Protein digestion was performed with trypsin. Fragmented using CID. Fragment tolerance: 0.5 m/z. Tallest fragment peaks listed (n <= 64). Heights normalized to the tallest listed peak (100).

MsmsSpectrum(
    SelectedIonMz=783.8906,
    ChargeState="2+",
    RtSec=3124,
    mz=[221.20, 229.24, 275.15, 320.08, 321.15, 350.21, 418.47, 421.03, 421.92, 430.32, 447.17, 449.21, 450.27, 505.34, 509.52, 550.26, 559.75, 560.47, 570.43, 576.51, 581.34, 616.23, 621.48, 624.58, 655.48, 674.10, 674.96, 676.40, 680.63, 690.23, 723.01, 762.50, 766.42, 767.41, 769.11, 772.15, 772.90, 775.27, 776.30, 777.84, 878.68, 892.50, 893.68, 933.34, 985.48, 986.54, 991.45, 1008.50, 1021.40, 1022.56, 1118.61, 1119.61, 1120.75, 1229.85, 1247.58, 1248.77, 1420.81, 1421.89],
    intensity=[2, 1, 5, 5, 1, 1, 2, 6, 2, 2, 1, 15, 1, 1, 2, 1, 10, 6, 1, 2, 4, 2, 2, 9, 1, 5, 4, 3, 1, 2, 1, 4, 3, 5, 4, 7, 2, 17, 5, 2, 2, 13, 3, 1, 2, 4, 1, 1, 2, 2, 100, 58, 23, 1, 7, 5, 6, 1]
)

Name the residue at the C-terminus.
Lysine [K].

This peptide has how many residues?
14 residues long.

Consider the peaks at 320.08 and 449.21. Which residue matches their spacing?
They sit 129.13 apart, and that matches glutamate (E) (residue mass 129.04).

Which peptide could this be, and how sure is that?
GYVEPEPDVYTGLK - 99%

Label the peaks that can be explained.
581.34,y5+
892.50,y8+
1118.61,y10+
559.75,y10++
1247.58,y11+
624.58,y11++
674.10,y12++
320.08,b3+
449.21,b4+
772.15,b7+
986.54,b9+
1420.81,b13+
421.03,a4+
450.27,b4+ isotope
893.68,y8+ isotope
1119.61,y10+ isotope
1248.77,y11+ isotope
1421.89,b13+ isotope

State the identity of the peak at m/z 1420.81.
The ion observed at m/z 1420.81 is b13+. It represents the first 13 residues (GYVEPEPDVYTGL), charge 1+.